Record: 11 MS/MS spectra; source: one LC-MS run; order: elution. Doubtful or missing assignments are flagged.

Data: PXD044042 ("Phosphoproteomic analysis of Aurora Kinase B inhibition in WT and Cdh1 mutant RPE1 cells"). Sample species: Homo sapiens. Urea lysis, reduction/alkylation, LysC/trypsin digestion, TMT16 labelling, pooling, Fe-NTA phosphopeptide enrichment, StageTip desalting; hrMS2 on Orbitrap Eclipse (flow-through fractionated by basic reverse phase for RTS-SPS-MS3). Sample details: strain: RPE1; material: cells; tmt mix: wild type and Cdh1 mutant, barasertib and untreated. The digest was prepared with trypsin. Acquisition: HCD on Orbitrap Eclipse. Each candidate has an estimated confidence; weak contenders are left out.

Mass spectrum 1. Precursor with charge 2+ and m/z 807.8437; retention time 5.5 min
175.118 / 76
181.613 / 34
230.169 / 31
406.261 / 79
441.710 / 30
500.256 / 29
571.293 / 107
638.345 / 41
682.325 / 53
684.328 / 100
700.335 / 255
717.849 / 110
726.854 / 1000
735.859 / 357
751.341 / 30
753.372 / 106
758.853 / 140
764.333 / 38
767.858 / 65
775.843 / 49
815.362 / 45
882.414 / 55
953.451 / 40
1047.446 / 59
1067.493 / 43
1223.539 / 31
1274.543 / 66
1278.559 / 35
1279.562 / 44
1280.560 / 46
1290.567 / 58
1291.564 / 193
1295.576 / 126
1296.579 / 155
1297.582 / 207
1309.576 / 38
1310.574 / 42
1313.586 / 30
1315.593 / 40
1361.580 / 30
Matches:
  (tmtpro)-TYS(ph)DEANQM(ox)R, probability 98%
Theoretical neutral mass: 1613.6717 Da
Error: +0.7 ppm
Matched intensity: 27%
Backbone bonds with an ion: 3 of 9
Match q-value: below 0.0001
Peak identities:
- 175.12: y1
- 406.26: b1
- 500.26: y4-CH4SO
- 571.29: y5-CH4SO
- 638.35: b3-H3PO4
- 700.34: y6-CH4SO
- 753.37: b4-H3PO4
- 758.85: prec-H3PO4++
- 764.33: y6
- 775.84: prec-CH4SO++
- 815.36: y7-CH4SO
- 882.41: b5-H3PO4
- 953.45: b6-H3PO4
- 1067.49: b7-H3PO4

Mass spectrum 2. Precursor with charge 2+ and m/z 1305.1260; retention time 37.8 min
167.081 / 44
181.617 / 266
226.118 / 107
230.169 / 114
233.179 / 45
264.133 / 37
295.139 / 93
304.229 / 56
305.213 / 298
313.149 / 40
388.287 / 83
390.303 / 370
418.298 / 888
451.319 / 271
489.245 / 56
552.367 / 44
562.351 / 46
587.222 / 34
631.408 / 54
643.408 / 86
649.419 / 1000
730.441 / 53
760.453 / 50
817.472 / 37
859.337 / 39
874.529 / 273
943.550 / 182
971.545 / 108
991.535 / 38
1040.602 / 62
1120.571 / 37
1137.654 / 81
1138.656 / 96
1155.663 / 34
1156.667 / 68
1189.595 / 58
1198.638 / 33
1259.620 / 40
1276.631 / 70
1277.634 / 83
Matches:
  (tmtpro)-LPQSSSSES(ph)SPPS(ph)PQPTK(tmtpro), probability 50%
  (tmtpro)-LPQSSSSESS(ph)PPS(ph)PQPTK(tmtpro), probability 45%
Peak identities under the best match:
- 226.12: internal PQ
- 295.14: internal PQS-H2O
- 305.21: whole tag
- 313.15: internal PQS
- 390.30: a1
- 418.30: b1
- 451.32: y1
- 552.37: y2
- 587.22: internal PPS(ph)PQ
- 631.41: y3-H2O
- 643.41: b3
- 649.42: y3
- 730.44: b4
- 760.45: y4-NH3
- 817.47: b5
- 874.53: y5
- 943.55: y6-H3PO4
- 991.54: b7
- 1040.60: y7-H3PO4
- 1120.57: b8
- 1137.65: y8-H3PO4
- 1138.66: y8-H3PO4 isotope
- 1189.60: b9-H3PO4
- 1276.63: b10-H3PO4
- 1277.63: b10-H3PO4 isotope

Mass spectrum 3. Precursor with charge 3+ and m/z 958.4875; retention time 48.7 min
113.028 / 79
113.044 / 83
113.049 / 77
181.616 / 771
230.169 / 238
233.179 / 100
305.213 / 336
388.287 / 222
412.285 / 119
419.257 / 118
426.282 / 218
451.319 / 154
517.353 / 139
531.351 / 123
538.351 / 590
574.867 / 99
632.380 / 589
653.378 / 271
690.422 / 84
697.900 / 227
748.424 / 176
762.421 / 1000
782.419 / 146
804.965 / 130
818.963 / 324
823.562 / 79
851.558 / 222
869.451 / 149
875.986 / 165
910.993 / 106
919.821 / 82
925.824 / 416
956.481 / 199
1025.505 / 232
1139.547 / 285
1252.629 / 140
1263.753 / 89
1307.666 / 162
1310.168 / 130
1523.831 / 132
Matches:
  (tmtpro)-NK(tmtpro)PLSDMELNS(ph)SSEDSK(tmtpro), probability 85%
  (tmtpro)-NK(tmtpro)PLSDMELNSS(ph)SEDSK(tmtpro), probability 15%
Theoretical neutral mass: 2872.4347 Da
Error: +2.1 ppm
Matched intensity: 70%
Backbone bonds with an ion: 15 of 16
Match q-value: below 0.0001
Peak identities under the best match:
- 305.21: whole tag
- 419.26: b1
- 426.28: b2++
- 451.32: y1
- 531.35: b4++
- 538.35: y2
- 574.87: b5++
- 632.38: b6++
- 653.38: y3
- 697.90: b7++
- 762.42: b8++
- 782.42: y4
- 818.96: b9++
- 823.56: a2
- 851.56: b2
- 869.45: y5
- 875.99: b10++
- 925.82: prec-H3PO4+++
- 956.48: y6
- 1025.51: y7-H3PO4
- 1139.55: y8-H3PO4
- 1252.63: y9-H3PO4
- 1263.75: b6
- 1523.83: b8

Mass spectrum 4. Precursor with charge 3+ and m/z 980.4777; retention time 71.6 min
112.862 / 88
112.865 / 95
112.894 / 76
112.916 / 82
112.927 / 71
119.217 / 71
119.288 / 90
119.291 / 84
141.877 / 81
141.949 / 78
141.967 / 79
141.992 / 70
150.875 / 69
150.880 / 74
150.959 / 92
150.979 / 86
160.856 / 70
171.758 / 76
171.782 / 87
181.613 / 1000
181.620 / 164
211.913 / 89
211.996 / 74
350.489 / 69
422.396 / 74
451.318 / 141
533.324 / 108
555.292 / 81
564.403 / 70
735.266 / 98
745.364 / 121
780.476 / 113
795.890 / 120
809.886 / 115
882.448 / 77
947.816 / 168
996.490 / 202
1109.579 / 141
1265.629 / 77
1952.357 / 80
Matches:
  (tmtpro)-LDSDFNISS(ph)HSELENSSELK(tmtpro), probability 40%
  (tmtpro)-LDSDFNISSHS(ph)ELENSSELK(tmtpro), probability 35%
  (tmtpro)-LDSDFNIS(ph)SHSELENSSELK(tmtpro), probability 20%
Peak identities under the best match:
- 451.32: y1
- 533.32: b2
- 564.40: y2
- 745.36: b11-H3PO4++
- 780.48: y4
- 809.89: b12-H3PO4++
- 882.45: b5
- 947.82: prec-H3PO4+++
- 996.49: b6
- 1109.58: b7
- 1265.63: b9-H3PO4

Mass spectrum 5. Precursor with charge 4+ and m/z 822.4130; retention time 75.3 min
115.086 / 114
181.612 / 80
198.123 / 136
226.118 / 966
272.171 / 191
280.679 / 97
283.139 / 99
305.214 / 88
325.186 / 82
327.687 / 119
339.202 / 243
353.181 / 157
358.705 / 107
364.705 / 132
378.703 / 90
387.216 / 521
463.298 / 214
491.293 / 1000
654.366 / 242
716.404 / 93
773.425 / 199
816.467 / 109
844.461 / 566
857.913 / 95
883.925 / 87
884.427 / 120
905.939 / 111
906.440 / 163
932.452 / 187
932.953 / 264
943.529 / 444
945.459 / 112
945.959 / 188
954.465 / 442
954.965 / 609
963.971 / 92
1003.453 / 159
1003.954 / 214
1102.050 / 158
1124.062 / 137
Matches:
  (tmtpro)-WPQGAVPQLPPSAPATSEMTTT(ph)PERPR, probability 30%
  (tmtpro)-WPQGAVPQLPPS(ph)APATSEMTTTPERPR, probability 20%
  (tmtpro)-WPQGAVPQLPPSAPATS(ph)EMTTTPERPR, probability 15%
  (tmtpro)-WPQGAVPQLPPSAPAT(ph)SEMTTTPERPR, probability 10%
Peak identities under the best match:
- 198.12: internal PQ-CO
- 226.12: internal PQ
- 272.17: y2
- 283.14: internal PQG
- 305.21: whole tag
- 325.19: internal VPQ
- 327.69: y5++
- 339.20: internal PQL
- 353.18: internal PPSA
- 463.30: a1
- 491.29: b1
- 654.37: y5
- 716.40: b3
- 773.43: b4
- 816.47: a5
- 844.46: b5
- 905.94: y17-H3PO4++
- 906.44: y17-H3PO4++ isotope
- 943.53: b6
- 954.47: y18-H3PO4++
- 954.97: y18-H3PO4++ isotope
- 1003.45: y18++
- 1003.95: y18++ isotope

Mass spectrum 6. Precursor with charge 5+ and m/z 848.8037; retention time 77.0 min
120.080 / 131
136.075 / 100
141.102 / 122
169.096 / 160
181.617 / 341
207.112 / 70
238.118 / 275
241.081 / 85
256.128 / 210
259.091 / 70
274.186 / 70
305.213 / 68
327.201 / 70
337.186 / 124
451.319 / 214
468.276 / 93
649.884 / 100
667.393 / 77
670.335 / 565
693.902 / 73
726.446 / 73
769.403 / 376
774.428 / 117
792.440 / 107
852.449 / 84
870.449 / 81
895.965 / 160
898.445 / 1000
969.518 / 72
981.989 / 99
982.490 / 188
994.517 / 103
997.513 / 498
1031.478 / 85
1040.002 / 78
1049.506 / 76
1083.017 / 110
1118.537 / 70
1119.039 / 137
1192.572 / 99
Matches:
  (tmtpro)-YSDVEVPASVTGYSFASDGDSGTC(cam)SPLRHS(ph)FQK(tmtpro), probability 75%
  (tmtpro)-YSDVEVPASVTGYSFASDGDSGTC(cam)S(ph)PLRHSFQK(tmtpro), probability 10%
Peak identities under the best match:
- 120.08: imm. F
- 136.08: imm. Y
- 141.10: internal PA-CO
- 169.10: internal PA
- 238.12: internal PAS-H2O
- 256.13: internal PAS
- 305.21: whole tag
- 451.32: y1
- 468.28: b1
- 649.88: y8-H3PO4++
- 670.34: b3
- 726.45: y3
- 769.40: b4
- 852.45: y12-H3PO4++
- 870.45: a5
- 895.97: y13-H3PO4++
- 898.45: b5
- 969.52: a6
- 981.99: y15-H3PO4++
- 982.49: y15-H3PO4++ isotope
- 997.51: b6
- 1083.02: y17-H3PO4++
- 1118.54: y18-H3PO4++
- 1119.04: y18-H3PO4++ isotope

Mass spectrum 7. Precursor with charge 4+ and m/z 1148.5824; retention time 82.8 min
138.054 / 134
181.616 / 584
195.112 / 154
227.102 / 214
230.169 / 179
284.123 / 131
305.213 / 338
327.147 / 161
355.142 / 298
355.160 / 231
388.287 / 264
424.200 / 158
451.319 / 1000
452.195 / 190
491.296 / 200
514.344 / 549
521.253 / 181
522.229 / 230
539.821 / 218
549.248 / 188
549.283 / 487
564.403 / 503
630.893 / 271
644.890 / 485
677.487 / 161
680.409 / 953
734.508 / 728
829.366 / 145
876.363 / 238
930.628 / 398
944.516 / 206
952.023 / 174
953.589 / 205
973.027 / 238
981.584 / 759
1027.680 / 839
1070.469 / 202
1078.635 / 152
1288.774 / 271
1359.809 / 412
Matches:
  (tmtpro)-EDK(tmtpro)PPLAPSGGTEGPEQPPPPC(cam)PS(ph)QTGS(ph)PPVGLIK(tmtpro), probability 40%
  (tmtpro)-EDK(tmtpro)PPLAPSGGTEGPEQPPPPC(cam)PSQT(ph)GS(ph)PPVGLIK(tmtpro), probability 35%
  (tmtpro)-EDK(tmtpro)PPLAPSGGTEGPEQPPPPC(cam)PS(ph)QT(ph)GSPPVGLIK(tmtpro), probability 10%
Peak identities under the best match:
- 195.11: internal PP
- 227.10: internal PE
- 284.12: internal EGP
- 305.21: whole tag
- 355.14: internal PPC(cam)
- 355.16: internal PEQ
- 451.32: y1
- 452.20: internal PPPC(cam)
- 491.30: b3++
- 514.34: y7++
- 539.82: b4++
- 549.25: internal PPPPC(cam)
- 549.28: b2
- 564.40: y2
- 644.89: b6++
- 677.49: y3
- 680.41: b7++
- 734.51: y4
- 930.63: y6
- 944.52: b13++
- 953.59: a3
- 973.03: b14++
- 981.58: b3
- 1027.68: y7
- 1078.64: b4
- 1288.77: b6
- 1359.81: b7

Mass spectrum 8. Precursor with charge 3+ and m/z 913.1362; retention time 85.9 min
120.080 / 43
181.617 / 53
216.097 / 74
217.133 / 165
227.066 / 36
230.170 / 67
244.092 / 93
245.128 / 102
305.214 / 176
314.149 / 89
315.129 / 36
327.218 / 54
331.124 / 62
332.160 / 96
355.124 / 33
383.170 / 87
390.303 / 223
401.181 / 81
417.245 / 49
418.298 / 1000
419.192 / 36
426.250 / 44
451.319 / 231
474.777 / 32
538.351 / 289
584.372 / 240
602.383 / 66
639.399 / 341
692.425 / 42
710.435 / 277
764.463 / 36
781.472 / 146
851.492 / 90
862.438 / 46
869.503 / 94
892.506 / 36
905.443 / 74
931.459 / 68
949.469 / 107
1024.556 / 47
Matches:
  (tmtpro)-LPS(ph)PTSPFSSLSQDQAATSK(tmtpro), probability 45%
  (tmtpro)-LPSPTS(ph)PFSSLSQDQAATSK(tmtpro), probability 30%
  (tmtpro)-LPSPT(ph)SPFSSLSQDQAATSK(tmtpro), probability 10%
Peak identities under the best match:
- 120.08: imm. F
- 216.10: internal SQ
- 217.13: internal PF-CO
- 244.09: internal QD
- 245.13: internal PF
- 305.21: whole tag
- 314.15: internal SPF-H2O
- 315.13: internal DQA
- 331.12: internal SQD
- 332.16: internal SPF
- 390.30: a1
- 418.30: b1
- 419.19: internal SPFS
- 451.32: y1
- 538.35: y2
- 584.37: b3-H3PO4
- 639.40: y3
- 692.43: y4-H2O
- 710.44: y4
- 781.47: y5
- 862.44: b5-H2O
- 869.50: b6-H3PO4
- 892.51: y6-NH3
- 949.47: b6-H2O
- 1024.56: y7

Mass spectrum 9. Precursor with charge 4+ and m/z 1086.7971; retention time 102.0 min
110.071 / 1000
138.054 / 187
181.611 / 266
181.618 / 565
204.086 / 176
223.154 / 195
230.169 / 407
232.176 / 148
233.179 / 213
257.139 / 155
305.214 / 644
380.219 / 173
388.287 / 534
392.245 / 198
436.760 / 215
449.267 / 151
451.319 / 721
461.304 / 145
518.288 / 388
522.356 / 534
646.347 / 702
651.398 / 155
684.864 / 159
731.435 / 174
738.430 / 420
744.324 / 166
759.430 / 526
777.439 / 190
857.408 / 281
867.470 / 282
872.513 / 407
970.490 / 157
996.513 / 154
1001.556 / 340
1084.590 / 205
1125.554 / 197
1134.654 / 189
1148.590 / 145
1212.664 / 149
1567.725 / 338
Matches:
  (tmtpro)-SGS(ph)QLLEM(ox)FHIGQQQIFK(tmtpro)PTEDEEESEAK(tmtpro), probability 98%
Theoretical neutral mass: 4343.1490 Da
Error: +2.4 ppm
Matched intensity: 64%
Backbone bonds with an ion: 13 of 28
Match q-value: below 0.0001
Peak identities:
- 110.07: imm. H
- 305.21: whole tag
- 392.25: b1
- 449.27: b2
- 451.32: y1
- 518.29: b3-H3PO4
- 522.36: y2
- 646.35: b4-H3PO4
- 651.40: y3
- 738.43: y4
- 744.32: b4
- 759.43: b5-H3PO4
- 857.41: b5
- 867.47: y5
- 872.51: b6-H3PO4
- 970.49: b6
- 996.51: y6
- 1001.56: b7-H3PO4
- 1125.55: y7
- 1148.59: b8-H3PO4
- 1567.73: y11

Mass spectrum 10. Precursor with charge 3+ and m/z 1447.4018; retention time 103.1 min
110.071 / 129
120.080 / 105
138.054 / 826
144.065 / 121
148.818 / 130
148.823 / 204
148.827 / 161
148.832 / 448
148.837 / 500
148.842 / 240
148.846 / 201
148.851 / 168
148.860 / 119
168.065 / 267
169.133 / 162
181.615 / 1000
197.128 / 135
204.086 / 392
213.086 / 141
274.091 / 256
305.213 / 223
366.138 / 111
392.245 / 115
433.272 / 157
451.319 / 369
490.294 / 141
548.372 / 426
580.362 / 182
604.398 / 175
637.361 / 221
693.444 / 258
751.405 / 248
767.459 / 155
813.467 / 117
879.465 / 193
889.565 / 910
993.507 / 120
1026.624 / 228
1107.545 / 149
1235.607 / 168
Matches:
  (tmtpro)-GAGFNQNNGAGSENFGLGVVPVSAS(ph)PSSVEVHPVLEK(tmtpro), probability 30%
  (tmtpro)-GAGFNQNNGAGSENFGLGVVPVSASPSS(ph)VEVHPVLEK(tmtpro), probability 20%
  (tmtpro)-GAGFNQNNGAGSENFGLGVVPVSASPS(ph)SVEVHPVLEK(tmtpro), probability 15%
  (tmtpro)-GAGFNQNNGAGSENFGLGVVPVS(ph)ASPSSVEVHPVLEK(tmtpro), probability 10%
Peak identities under the best match:
- 110.07: imm. H
- 120.08: imm. F
- 305.21: whole tag
- 433.27: b2
- 451.32: y1
- 490.29: b3
- 580.36: y2
- 637.36: b4
- 693.44: y3
- 751.41: b5
- 879.47: b6
- 889.57: y5
- 993.51: b7
- 1026.62: y6
- 1107.55: b8
- 1235.61: b10

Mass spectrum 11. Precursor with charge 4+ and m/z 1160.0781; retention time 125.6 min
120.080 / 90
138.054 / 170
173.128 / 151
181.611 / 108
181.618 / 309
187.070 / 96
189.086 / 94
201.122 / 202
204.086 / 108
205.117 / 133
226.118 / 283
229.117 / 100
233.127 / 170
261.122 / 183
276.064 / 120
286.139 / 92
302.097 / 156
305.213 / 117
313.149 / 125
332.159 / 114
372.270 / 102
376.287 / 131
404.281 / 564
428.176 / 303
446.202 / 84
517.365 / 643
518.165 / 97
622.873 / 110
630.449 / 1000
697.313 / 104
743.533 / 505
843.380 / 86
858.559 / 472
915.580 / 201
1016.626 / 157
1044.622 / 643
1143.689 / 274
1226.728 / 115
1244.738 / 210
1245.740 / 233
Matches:
  (tmtpro)-VLLLDGEVTPYANTNNNAVDC(cam)NQVQLPQSDSSLQSLETSV, probability 90%
Theoretical neutral mass: 4636.2775 Da
Error: +1.2 ppm
Matched intensity: 87%
Backbone bonds with an ion: 10 of 39
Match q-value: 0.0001
Peak identities:
- 173.13: internal VT-CO
- 187.07: internal GE
- 189.09: internal TS
- 201.12: internal VT
- 205.12: y2
- 226.12: internal PQ
- 229.12: internal LD
- 233.13: internal PY-CO
- 261.12: internal PY
- 276.06: internal DC(cam)
- 286.14: internal LDG
- 302.10: internal DGE
- 305.21: whole tag
- 313.15: internal PQS
- 332.16: internal PYA
- 376.29: a1
- 404.28: b1
- 428.18: internal PQSD
- 446.20: internal PYAN
- 517.37: b2
- 518.17: internal DC(cam)NQ
- 630.45: b3
- 743.53: b4
- 858.56: b5
- 915.58: b6
- 1016.63: a7
- 1044.62: b7
- 1143.69: b8
- 1226.73: b9-H2O
- 1244.74: b9
- 1245.74: b9 isotope